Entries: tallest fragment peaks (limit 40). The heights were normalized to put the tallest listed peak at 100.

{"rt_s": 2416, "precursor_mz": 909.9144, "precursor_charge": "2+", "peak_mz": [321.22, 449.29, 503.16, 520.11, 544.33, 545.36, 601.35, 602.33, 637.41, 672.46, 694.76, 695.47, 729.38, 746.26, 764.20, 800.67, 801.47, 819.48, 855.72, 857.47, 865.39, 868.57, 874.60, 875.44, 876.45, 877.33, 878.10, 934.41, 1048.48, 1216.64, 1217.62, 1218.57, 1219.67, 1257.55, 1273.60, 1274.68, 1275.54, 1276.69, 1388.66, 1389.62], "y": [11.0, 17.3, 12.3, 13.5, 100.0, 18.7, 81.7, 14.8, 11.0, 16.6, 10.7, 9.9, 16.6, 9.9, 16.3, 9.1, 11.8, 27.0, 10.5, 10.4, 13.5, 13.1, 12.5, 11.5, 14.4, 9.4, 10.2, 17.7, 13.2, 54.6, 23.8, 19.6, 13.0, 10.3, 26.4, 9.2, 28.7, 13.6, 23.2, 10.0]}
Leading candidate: VTTED[Carbamidomethyl]PANDFQPNTGR
ID confidence: 35%
Observed mass: 1817.814 Da
Interpreted peaks:
544.33 y(5)
545.36 y(5) M+1
672.46 y(6)
694.76 y(12)++
801.47 y(7)-H2O
819.48 y(7)
857.47 a(8)
934.41 y(8)
1048.48 y(9)
1216.64 y(11)
1217.62 y(11) M+1
1257.55 b(11)-H2O
1275.54 b(11)
1276.69 b(11) M+1
1388.66 y(12)
1389.62 y(12) M+1

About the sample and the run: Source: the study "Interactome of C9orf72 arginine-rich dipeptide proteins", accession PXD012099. In terms of species, the sample is from Drosophila melanogaster. The sample: material: brain (adult neurons); genotype: elavGS-driven polyPR (90-100 repeats) with GSTAP tag; treatment: bait: polyPR; extract: tandem affinity purification (GSTAP). Protease: trypsin. Instrument and fragmentation method: LTQ Orbitrap Velos, CID. The fragment scans are low resolution (about ±0.5 m/z).